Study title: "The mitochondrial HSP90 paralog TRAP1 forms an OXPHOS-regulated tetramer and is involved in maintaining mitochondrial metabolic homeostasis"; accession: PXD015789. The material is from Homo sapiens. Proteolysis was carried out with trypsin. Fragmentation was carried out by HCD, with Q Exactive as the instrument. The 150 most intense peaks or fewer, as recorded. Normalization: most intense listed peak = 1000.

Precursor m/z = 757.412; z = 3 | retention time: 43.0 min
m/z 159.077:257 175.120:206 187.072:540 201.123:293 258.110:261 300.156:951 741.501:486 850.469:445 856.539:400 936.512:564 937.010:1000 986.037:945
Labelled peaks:
a2 159.077
y1 175.120
b2 187.072
int VT 201.123
int EQ 258.110
b3 300.156
y6 741.501
y14^2+ 850.469
y16^2+ 936.512
y16^2+ isotope 937.010
y17^2+ 986.037
Plausible peptides:
- EGIVTATEQEVKEDIAK(fo)LLR - 30%
Observed mass: 2269.214 Da